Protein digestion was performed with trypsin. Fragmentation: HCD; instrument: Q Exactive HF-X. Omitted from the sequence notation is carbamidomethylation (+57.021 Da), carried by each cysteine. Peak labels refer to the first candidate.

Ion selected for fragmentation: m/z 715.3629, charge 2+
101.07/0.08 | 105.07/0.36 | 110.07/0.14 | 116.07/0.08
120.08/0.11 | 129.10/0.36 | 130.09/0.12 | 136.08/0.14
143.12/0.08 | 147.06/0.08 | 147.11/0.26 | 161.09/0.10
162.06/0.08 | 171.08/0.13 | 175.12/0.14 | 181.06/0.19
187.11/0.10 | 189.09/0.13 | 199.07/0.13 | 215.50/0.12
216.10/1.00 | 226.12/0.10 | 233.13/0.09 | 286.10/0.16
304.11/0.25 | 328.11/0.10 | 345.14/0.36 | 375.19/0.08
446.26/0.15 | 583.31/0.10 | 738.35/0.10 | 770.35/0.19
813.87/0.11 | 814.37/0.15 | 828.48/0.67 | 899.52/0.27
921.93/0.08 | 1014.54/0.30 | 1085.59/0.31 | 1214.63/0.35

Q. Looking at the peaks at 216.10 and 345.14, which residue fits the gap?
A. Here the gap is 129.04, a match for glutamate (E) with its residue mass of 129.04.

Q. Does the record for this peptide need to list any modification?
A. No, nothing to report.

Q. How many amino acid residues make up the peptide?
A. Its length is 14 residues.

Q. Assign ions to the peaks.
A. 147.11 (y1 +K), 446.26 (y4 +AEV), 828.48 (y8), 899.52 (y9 +A), 1014.54 (y10 +D), 1085.59 (y11 +A), 1214.63 (y12 +E), 216.10 (b2 +SQ), 345.14 (b3 +E), 129.10 (y1-18), 130.09 (y1-17), 199.07 (b2-17), 328.11 (b3-17), 583.31 (int PATIAE), 101.07 (Imm-Q)

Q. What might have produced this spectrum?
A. SQEADAPATIAEVK
Confidence in the match: secure, 99%

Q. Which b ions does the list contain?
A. b2 and b3.